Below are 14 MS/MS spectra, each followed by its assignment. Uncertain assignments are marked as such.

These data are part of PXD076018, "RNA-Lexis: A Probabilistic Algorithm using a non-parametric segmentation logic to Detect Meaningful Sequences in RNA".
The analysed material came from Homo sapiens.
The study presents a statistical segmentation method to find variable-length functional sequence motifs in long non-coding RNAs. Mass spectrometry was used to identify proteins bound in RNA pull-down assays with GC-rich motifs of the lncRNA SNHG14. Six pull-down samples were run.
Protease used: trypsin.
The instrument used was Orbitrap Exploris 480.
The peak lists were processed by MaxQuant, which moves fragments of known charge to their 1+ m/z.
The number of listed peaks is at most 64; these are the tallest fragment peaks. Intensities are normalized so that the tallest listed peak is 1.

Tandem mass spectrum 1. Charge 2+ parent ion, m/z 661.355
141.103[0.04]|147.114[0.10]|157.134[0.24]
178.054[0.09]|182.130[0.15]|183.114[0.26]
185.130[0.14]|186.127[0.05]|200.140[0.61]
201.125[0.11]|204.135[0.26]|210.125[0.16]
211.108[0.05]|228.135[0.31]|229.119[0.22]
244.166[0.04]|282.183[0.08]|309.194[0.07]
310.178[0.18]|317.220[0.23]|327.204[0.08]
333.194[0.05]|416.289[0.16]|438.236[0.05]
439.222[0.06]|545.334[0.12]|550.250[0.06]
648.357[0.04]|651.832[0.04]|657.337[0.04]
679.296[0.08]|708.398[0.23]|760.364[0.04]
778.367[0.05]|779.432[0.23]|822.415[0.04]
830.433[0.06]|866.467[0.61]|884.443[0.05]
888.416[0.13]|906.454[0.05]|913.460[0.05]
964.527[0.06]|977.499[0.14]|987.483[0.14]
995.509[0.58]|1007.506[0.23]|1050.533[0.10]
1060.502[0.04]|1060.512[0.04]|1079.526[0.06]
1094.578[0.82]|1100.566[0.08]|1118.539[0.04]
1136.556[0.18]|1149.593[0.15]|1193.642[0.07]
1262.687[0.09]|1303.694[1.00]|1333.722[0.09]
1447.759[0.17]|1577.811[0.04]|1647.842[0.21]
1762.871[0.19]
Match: unknown
Observed mass: 1320.695 Da

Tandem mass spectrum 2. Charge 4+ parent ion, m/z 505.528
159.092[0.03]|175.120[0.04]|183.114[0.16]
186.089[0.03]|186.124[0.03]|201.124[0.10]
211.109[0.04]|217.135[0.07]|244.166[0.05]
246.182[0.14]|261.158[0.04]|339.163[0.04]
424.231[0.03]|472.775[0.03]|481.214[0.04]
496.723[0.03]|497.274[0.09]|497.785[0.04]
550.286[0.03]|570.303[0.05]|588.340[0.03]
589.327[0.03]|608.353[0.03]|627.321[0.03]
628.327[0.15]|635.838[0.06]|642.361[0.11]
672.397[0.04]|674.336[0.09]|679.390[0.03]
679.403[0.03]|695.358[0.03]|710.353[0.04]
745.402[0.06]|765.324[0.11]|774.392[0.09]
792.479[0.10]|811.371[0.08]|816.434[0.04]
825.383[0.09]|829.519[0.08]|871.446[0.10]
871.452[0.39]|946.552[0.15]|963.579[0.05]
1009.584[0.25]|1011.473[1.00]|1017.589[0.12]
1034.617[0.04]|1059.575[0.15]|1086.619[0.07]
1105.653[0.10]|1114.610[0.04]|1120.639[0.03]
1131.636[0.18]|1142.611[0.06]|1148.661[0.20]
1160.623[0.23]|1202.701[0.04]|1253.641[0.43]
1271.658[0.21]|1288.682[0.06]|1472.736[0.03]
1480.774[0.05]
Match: KAHLGTALK[Carbamyl]ANPFGGASHAK, uncertain, 40%
Observed mass: 2018.083 Da
Fragment assignments: 570.303 -> y6, 627.321 -> y7, 774.392 -> y8, 871.446 -> y9, 608.353 -> b6, 679.390 -> b7, 792.479 -> b8, 963.579 -> b9, 1034.617 -> b10, 1148.661 -> b11, 201.124 -> y2-NH3, 424.231 -> y4-H2O, 183.114 -> b2-NH3, 217.135 -> b4-NH3 2+, 946.552 -> b9-NH3, 1017.589 -> b10-NH3, 1131.636 -> b11-NH3, 745.402 -> b15-NH3 2+, 186.089 -> int GGA

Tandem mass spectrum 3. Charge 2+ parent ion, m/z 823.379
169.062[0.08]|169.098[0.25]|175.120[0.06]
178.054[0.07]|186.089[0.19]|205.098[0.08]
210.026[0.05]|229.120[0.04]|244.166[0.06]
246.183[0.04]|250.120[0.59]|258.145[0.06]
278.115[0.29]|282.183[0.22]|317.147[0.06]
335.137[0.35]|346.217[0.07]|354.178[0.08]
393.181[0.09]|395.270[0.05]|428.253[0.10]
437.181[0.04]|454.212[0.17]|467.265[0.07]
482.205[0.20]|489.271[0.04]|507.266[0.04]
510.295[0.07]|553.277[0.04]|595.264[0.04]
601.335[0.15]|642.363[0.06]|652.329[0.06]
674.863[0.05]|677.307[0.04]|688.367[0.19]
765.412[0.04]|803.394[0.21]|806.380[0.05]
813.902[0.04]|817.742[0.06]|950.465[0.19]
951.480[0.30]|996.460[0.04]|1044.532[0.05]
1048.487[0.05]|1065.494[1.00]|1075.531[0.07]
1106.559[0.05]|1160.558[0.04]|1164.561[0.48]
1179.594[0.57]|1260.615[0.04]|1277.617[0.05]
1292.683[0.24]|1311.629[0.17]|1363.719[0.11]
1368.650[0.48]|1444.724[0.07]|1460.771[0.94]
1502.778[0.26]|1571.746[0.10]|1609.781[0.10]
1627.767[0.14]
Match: [Carbamidomethyl]-GYGFVDFDSPSAAQK, favoured, 65%
Observed mass: 1644.743 Da
Fragment assignments: 601.335 -> y6, 688.367 -> y7, 803.394 -> y8, 950.465 -> y9, 1065.494 -> y10, 1164.561 -> y11, 1311.629 -> y12, 1368.650 -> y13, 278.115 -> b2, 335.137 -> b3, 482.205 -> b4, 258.145 -> y2-NH3, 250.120 -> a2, 454.212 -> a4, 205.098 -> int GF

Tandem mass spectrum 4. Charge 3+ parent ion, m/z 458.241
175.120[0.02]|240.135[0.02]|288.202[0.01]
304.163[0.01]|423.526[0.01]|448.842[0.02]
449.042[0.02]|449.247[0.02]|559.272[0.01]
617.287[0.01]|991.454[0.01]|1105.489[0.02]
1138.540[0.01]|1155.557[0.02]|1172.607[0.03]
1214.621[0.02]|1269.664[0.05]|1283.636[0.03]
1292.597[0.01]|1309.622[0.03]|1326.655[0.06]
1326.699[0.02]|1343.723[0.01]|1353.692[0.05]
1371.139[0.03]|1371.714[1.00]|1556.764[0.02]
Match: [Carbamidomethyl]-TVKEEAEKPER, outside chance, 10% / TVKEEAEK[Carbamidomethyl]PER, outside chance, 10% / TVK[Carbamidomethyl]EEAEKPER, outside chance, 10%
The site of the modification is ambiguous.
Observed mass: 1371.701 Da
Fragment assignments (first sequence): 175.120 -> y1, 304.163 -> y2, 1214.621 -> y10, 240.135 -> b2-H2O

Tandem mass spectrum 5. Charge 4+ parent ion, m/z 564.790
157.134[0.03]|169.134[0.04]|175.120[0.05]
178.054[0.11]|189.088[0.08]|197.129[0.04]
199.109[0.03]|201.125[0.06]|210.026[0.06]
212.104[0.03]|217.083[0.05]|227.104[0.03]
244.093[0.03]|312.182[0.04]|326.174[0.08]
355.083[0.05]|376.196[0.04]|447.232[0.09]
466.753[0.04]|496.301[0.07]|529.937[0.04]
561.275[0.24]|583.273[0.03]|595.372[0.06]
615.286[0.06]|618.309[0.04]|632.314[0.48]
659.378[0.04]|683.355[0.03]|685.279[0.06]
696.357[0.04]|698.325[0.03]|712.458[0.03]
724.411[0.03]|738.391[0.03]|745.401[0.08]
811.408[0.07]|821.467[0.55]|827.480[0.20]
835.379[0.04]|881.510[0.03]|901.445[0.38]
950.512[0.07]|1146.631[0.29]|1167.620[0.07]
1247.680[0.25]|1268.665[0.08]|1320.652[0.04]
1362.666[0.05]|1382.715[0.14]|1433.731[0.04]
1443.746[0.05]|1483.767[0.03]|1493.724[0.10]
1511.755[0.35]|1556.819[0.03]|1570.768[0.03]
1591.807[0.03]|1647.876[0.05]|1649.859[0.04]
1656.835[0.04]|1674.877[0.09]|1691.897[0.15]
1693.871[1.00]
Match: [Carbamidomethyl]-KKVWLDPNETNEIANANSR, uncertain, 40% / KK[Carbamidomethyl]VWLDPNETNEIANANSR, outside chance, 15% / K[Carbamidomethyl]KVWLDPNETNEIANANSR, outside chance, 15%
The site of the modification is ambiguous.
Observed mass: 2255.131 Da
Fragment assignments (first sequence): 175.120 -> y1, 376.196 -> y3, 447.232 -> y4, 561.275 -> y5, 632.314 -> y6, 745.401 -> y7, 712.458 -> b5, 827.480 -> b6, 1167.620 -> b9, 1268.665 -> b10, 1382.715 -> b11, 1511.755 -> b12, 615.286 -> y6-NH3, 683.355 -> b11-NH3 2+, 1483.767 -> a12, 326.174 -> int LDP, 685.279 -> int PNETNE

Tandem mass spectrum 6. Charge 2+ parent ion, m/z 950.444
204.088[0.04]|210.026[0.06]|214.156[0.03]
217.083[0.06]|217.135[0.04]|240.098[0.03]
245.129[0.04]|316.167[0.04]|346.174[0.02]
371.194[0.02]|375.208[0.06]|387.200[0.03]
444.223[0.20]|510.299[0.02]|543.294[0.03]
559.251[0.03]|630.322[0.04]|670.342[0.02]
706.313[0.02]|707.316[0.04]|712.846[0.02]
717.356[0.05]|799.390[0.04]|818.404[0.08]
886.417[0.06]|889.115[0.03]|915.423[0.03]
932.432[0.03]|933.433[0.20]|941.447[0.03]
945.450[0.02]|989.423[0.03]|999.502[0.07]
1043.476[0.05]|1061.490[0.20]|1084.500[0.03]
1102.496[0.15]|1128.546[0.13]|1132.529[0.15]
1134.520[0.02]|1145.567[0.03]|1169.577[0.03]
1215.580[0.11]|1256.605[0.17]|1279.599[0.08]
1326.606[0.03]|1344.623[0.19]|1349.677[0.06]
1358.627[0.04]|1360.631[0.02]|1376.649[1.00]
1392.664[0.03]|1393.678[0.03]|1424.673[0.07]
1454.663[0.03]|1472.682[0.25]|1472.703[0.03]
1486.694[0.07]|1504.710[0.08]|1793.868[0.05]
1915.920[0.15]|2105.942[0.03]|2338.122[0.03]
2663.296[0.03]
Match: [Carbamidomethyl]-AIEQADLLQEEDESPR, uncertain, 40%
Observed mass: 1898.873 Da
Fragment assignments: 1102.496 -> y9, 1215.580 -> y10, 886.417 -> y15 2+, 371.194 -> b3, 1279.599 -> b11-H2O, 214.156 -> a2, 941.447 -> prec-H2O 2+

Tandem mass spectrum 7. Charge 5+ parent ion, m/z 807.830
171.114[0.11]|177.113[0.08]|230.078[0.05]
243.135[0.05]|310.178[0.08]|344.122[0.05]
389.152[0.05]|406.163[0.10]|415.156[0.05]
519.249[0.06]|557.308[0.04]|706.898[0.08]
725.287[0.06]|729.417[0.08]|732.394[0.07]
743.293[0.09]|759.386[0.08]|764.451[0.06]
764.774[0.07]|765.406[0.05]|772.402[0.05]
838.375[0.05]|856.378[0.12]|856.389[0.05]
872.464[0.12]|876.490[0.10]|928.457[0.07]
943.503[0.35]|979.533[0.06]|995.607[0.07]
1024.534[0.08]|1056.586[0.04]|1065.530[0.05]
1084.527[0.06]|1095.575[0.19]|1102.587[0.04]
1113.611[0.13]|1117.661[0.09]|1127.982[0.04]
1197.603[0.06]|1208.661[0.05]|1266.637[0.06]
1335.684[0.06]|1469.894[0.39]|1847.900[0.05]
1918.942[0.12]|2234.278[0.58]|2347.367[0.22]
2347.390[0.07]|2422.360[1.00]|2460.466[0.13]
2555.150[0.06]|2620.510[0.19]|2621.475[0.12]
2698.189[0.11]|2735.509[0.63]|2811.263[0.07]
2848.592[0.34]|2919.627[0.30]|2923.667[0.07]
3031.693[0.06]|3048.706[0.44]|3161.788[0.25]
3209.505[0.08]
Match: [Carbamidomethyl]-DGNASGTTLLEALDC[Carbamidomethyl]ILPPTRPTDKPLRLPLQDVYK, outside chance, 35%
Observed mass: 4034.114 Da
Fragment assignments: 310.178 -> y2, 1469.894 -> y12, 2234.278 -> y19, 2347.367 -> y20, 2460.466 -> y21, 2735.509 -> y23, 2848.592 -> y24, 2919.627 -> y25, 230.078 -> b2, 344.122 -> b3, 415.156 -> b4, 743.293 -> b8-H2O, 856.378 -> b9-H2O, 243.135 -> int LE, 389.152 -> int LDC[Carbamidomethyl]

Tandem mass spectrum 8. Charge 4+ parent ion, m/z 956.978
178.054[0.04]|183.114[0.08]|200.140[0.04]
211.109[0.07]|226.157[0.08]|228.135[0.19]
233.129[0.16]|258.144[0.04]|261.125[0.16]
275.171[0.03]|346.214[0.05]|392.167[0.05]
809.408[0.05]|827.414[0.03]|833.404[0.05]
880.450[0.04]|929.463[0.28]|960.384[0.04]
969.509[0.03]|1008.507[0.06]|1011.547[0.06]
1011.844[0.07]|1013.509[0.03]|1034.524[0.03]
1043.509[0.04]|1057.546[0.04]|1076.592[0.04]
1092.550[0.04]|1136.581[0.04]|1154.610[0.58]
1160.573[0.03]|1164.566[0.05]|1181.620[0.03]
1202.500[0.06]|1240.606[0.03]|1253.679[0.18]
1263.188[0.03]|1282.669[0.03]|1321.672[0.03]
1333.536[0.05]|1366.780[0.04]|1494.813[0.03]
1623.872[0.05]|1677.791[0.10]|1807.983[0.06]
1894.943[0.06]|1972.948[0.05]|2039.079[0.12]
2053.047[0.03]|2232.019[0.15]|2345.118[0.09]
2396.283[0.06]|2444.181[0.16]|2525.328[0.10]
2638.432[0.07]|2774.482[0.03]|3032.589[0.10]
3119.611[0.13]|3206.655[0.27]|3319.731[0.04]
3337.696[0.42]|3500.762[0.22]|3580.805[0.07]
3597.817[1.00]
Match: INPYMSSPC[Carbamidomethyl]HIEMILTEK[Carbamidomethyl]EQIVPKPEEEVAQK, uncertain, 60% / INPYMSSPC[Carbamidomethyl]HIEMILTE[Carbamidomethyl]KEQIVPKPEEEVAQK, outside chance, 15%
The site of the modification is ambiguous.
Observed mass: 3823.883 Da
Fragment assignments (first sequence): 275.171 -> y2, 346.214 -> y3, 929.463 -> y8, 1057.546 -> y9, 1154.610 -> y10, 1253.679 -> y11, 1366.780 -> y12, 1494.813 -> y13, 1623.872 -> y14, 969.509 -> y16 2+, 2039.079 -> y17, 1076.592 -> y18 2+, 2396.283 -> y20, 2525.328 -> y21, 1263.188 -> y21 2+, 2638.432 -> y22, 3032.589 -> y25, 3119.611 -> y26, 3206.655 -> y27, 3337.696 -> y28, 3500.762 -> y29, 3597.817 -> y30, 228.135 -> b2, 1160.573 -> b29 3+, 258.144 -> y2-NH3, 1136.581 -> y10-H2O, 1011.547 -> y17-NH3 2+, 3580.805 -> y30-NH3, 211.109 -> b2-NH3, 200.140 -> a2, 226.157 -> int PK, 233.129 -> int PY-CO, 261.125 -> int PY, 392.167 -> int PYM

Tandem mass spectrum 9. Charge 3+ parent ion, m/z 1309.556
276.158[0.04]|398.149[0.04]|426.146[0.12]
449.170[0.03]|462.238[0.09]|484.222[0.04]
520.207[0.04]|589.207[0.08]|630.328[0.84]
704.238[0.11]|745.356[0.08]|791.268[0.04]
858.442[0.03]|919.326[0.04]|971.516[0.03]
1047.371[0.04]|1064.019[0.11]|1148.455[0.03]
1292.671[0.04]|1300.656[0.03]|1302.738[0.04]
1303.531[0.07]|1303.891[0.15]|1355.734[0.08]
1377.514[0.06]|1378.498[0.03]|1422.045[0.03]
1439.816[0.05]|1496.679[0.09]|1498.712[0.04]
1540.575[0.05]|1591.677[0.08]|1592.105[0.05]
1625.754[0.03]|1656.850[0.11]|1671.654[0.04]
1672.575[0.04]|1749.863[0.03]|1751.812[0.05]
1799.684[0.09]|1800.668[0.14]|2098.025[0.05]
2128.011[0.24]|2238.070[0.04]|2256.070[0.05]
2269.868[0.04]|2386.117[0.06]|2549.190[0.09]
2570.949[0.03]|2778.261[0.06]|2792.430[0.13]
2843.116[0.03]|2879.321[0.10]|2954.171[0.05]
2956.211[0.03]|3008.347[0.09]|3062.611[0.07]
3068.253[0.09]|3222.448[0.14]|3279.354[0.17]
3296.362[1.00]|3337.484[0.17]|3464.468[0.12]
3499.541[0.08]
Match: [Carbamyl]-MDHYDSQQTNDYMQPEEDWDRDLLLDPAWEK, favoured, 65%
Observed mass: 3925.646 Da
Fragment assignments: 276.158 -> y2, 462.238 -> y3, 630.328 -> y5, 745.356 -> y6, 858.442 -> y7, 971.516 -> y8, 1355.734 -> y11, 1656.850 -> y13, 1064.019 -> y17 2+, 2386.117 -> y19, 2549.190 -> y20, 2778.261 -> y22, 2879.321 -> y23, 3222.448 -> y26, 3337.484 -> y27, 1378.498 -> b11, 1800.668 -> b14, 1422.045 -> b22 2+, 1591.677 -> b25 2+, 2238.070 -> y18-NH3, 3279.354 -> b26-H2O, 1303.891 -> prec-NH3 3+, 484.222 -> int PAWE

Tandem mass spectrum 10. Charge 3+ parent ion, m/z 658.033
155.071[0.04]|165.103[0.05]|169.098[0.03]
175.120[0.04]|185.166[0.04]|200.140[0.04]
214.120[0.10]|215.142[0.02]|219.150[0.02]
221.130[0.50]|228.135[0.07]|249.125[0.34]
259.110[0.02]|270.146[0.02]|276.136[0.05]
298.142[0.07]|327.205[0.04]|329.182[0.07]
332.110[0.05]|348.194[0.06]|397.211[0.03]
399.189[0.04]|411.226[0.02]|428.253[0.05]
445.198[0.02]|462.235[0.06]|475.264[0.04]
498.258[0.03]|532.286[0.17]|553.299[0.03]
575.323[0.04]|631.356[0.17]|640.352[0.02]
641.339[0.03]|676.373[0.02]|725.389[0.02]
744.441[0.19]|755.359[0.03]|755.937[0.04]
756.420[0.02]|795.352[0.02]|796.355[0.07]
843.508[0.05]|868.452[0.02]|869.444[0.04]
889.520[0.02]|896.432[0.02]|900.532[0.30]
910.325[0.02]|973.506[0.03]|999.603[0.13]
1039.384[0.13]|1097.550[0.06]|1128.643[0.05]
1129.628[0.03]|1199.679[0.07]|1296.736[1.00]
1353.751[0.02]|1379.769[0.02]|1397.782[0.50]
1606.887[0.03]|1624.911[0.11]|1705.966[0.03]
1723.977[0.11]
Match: TFVNITPAEVGVLVGK[Carbamidomethyl]DR, favoured, 65% / TFVNITPAEVGVLVGKD[Carbamidomethyl]R, outside chance, 10%
The site of the modification is ambiguous.
Observed mass: 1971.077 Da
Fragment assignments (first sequence): 175.120 -> y1, 475.264 -> y3, 532.286 -> y4, 631.356 -> y5, 744.441 -> y6, 843.508 -> y7, 900.532 -> y8, 999.603 -> y9, 1128.643 -> y10, 1199.679 -> y11, 1296.736 -> y12, 1397.782 -> y13, 755.937 -> y14 2+, 1624.911 -> y15, 1723.977 -> y16, 249.125 -> b2, 348.194 -> b3, 462.235 -> b4, 575.323 -> b5, 676.373 -> b6, 973.506 -> b9, 640.352 -> y12-NH3 2+, 1379.769 -> y13-H2O, 1606.887 -> y15-H2O, 1705.966 -> y16-H2O, 221.130 -> a2, 169.098 -> int PA, 200.140 -> int NI-CO, 214.120 -> int VN, 215.142 -> int IT, 228.135 -> int NI, 270.146 -> int TPA, 298.142 -> int PAE, 327.205 -> int VNI, 329.182 -> int NIT, 397.211 -> int PAEV, 399.189 -> int TPAE, 428.253 -> int VNIT, 553.299 -> int PAEVGV

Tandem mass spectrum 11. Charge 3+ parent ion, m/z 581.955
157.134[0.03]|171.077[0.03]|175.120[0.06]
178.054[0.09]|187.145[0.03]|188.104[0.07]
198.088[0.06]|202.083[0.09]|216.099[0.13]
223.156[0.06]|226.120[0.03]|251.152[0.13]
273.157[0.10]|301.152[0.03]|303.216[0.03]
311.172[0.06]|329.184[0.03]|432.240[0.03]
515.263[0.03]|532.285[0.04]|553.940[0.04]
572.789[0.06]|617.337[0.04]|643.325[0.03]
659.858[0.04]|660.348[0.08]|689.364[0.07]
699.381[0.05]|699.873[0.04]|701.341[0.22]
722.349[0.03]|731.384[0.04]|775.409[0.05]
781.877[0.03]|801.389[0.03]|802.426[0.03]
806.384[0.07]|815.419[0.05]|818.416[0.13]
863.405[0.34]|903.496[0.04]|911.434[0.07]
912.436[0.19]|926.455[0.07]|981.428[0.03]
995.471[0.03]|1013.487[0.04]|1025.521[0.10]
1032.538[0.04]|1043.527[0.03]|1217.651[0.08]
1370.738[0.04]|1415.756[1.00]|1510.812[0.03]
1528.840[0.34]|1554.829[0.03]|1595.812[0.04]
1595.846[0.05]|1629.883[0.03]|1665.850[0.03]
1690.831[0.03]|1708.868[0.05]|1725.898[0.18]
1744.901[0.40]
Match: FQRPGDPQSAQDK[Carbamyl]AR, probable, 90%
Organism: Homo sapiens
Observed mass: 1742.843 Da
Fragment assignments: 175.120 -> y1, 532.285 -> y4, 660.348 -> y5, 731.384 -> y6, 818.416 -> y7, 1043.527 -> y9, 432.240 -> b3, 701.341 -> b6, 926.455 -> b8, 1013.487 -> b9, 515.263 -> y4-NH3, 643.325 -> y5-NH3, 801.389 -> y7-NH3, 1025.521 -> y9-H2O, 995.471 -> b9-H2O

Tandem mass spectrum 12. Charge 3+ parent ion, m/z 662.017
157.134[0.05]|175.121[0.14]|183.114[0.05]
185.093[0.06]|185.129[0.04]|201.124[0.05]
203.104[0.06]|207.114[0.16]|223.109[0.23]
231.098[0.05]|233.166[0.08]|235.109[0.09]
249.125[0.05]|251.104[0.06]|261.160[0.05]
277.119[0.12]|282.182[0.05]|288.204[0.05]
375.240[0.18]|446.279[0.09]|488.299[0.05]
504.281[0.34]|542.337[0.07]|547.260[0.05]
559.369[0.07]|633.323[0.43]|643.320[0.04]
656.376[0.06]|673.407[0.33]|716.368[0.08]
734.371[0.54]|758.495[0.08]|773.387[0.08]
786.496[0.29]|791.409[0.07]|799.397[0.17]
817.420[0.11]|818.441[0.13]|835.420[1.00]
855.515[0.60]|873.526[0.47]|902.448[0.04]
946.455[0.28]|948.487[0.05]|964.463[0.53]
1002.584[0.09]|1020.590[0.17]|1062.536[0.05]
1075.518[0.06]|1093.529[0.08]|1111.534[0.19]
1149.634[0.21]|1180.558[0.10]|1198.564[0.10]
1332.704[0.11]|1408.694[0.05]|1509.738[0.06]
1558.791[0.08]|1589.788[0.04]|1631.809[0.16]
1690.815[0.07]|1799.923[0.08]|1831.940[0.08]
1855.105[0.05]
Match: [Carbamidomethyl]-KLFIGGLSFETTEESLR, uncertain, 50% / K[Carbamidomethyl]LFIGGLSFETTEESLR, outside chance, 20%
The site of the modification is ambiguous.
Observed mass: 1983.029 Da
Fragment assignments (first sequence): 175.121 -> y1, 288.204 -> y2, 375.240 -> y3, 504.281 -> y4, 633.323 -> y5, 734.371 -> y6, 835.420 -> y7, 964.463 -> y8, 1111.534 -> y9, 1198.564 -> y10, 446.279 -> b3, 559.369 -> b4, 673.407 -> b6, 786.496 -> b7, 873.526 -> b8, 1020.590 -> b9, 1149.634 -> b10, 716.368 -> y6-H2O, 946.455 -> y8-H2O, 1093.529 -> y9-H2O, 547.260 -> y9-H2O 2+, 1180.558 -> y10-H2O, 282.182 -> b2-NH3, 542.337 -> b4-NH3, 656.376 -> b6-NH3, 855.515 -> b8-H2O, 1002.584 -> b9-H2O, 758.495 -> a7, 183.114 -> int LS-H2O, 185.093 -> int TT-H2O, 201.124 -> int LS, 203.104 -> int TT, 207.114 -> int SF-CO, 231.098 -> int ET, 233.166 -> int LF-CO, 235.109 -> int SF, 249.125 -> int FE-CO, 261.160 -> int LF, 277.119 -> int FE

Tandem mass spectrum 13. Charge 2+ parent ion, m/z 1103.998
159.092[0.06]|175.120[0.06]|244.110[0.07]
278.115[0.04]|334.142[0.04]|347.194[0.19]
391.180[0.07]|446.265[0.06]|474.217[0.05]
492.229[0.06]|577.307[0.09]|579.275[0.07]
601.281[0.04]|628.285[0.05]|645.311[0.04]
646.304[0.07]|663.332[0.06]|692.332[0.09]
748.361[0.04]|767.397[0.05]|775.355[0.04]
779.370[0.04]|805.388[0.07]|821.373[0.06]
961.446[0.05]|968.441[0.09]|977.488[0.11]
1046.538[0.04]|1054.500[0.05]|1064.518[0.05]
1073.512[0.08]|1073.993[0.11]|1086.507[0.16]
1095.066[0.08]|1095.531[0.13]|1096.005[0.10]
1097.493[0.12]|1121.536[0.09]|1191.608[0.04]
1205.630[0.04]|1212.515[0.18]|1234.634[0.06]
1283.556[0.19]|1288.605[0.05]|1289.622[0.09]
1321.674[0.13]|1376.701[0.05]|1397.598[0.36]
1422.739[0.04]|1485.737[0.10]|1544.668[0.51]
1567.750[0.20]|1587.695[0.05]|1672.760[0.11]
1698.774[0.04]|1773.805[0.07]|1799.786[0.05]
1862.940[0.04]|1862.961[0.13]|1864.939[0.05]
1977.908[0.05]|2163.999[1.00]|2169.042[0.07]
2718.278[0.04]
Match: WGFTK[Carbamyl]FNADEFEDMVAEK, probable, 90%
Organism: Homo sapiens
Observed mass: 2205.981 Da
Fragment assignments: 347.194 -> y3, 446.265 -> y4, 577.307 -> y5, 692.332 -> y6, 821.373 -> y7, 968.441 -> y8, 1097.493 -> y9, 1212.515 -> y10, 1283.556 -> y11, 1397.598 -> y12, 1544.668 -> y13, 244.110 -> b2, 391.180 -> b3, 492.229 -> b4, 663.332 -> b5, 1799.786 -> y15-NH3, 474.217 -> b4-H2O, 645.311 -> b5-H2O, 646.304 -> b5-NH3, 159.092 -> imm(W)

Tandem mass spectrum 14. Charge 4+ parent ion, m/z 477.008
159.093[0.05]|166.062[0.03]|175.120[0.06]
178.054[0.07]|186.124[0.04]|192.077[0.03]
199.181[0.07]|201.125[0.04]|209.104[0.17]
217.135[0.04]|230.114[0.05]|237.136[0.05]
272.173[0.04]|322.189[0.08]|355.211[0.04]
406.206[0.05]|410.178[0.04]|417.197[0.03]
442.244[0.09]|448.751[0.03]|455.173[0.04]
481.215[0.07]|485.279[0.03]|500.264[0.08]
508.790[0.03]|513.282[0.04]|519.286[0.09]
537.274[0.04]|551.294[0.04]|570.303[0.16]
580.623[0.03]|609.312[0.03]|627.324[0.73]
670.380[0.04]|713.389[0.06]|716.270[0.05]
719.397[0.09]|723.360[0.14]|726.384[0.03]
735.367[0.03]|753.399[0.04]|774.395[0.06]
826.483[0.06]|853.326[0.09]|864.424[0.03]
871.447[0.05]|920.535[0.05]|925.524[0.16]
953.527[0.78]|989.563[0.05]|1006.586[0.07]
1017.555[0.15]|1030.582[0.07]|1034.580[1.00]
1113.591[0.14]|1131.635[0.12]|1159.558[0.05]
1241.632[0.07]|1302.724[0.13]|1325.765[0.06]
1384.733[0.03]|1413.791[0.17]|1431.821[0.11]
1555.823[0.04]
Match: AHLGTALK[Carbamidomethyl]ANPFGGASHAK, favoured, 70%
Observed mass: 1904.003 Da
Fragment assignments: 355.211 -> y3, 442.244 -> y4, 513.282 -> y5, 570.303 -> y6, 627.324 -> y7, 774.395 -> y8, 871.447 -> y9, 713.389 -> y14 2+, 209.104 -> b2, 322.189 -> b3, 551.294 -> b6, 920.535 -> b9, 1034.580 -> b10, 1131.635 -> b11, 201.125 -> y2-NH3, 609.312 -> y7-H2O, 1017.555 -> b10-NH3, 508.790 -> b10-H2O 2+, 1006.586 -> a10, 230.114 -> int GTA